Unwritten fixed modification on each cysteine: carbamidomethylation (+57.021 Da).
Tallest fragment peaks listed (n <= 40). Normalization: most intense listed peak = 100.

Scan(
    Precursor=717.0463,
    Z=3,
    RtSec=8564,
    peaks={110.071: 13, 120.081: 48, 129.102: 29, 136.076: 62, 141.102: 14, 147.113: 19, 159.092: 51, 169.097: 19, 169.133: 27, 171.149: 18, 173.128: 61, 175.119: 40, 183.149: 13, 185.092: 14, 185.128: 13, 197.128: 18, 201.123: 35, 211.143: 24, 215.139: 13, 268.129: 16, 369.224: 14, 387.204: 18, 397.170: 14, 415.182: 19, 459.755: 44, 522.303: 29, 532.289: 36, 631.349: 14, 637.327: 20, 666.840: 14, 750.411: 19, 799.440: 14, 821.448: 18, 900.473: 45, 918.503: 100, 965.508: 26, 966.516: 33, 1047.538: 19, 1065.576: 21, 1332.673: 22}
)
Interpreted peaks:
- 175.12: y1
- 522.30: y4
- 637.33: y5
- 750.41: y6
- 821.45: y7
- 918.50: y8
- 459.76: y8²⁺
- 1047.54: y9
- 1332.67: y12
- 666.84: y12²⁺
- 201.12: b2
- 799.44: b8-H2O
- 173.13: a2
- 141.10: PA-CO internal
- 169.10: PA internal
- 169.13: VP-CO internal
- 183.15: PL-CO internal
- 185.09: SP internal
- 185.13: AL internal
- 197.13: VP internal
- 211.14: PL internal
- 415.18: PSTE internal
- 120.08: immonium F
- 136.08: immonium Y
First choice: SLYGSPLVPSTEPALDFSLR (90%)
Modifications: none; Intensity explained: 65%; Source protein: Zinc finger protein Gfi-1b (GFI1B, Q5VTD9); Protein positions: 136-155; Protein's organism: Homo sapiens; Neutral mass: 2148.117 Da; Residues the ladder does not order: S1-L2, Y3-V8, P9-T11, F17-L19

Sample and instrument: The sample was taken from Homo sapiens. Conditions of this sample: strain: primary erythroid progenitor (CFU-E) cells; material: whole cell lysate; clinical group: healthy donor; treatment: unstimulated, growth factor deprived; method: label-free LC-MS/MS, Q Exactive. Fragmentation: HCD.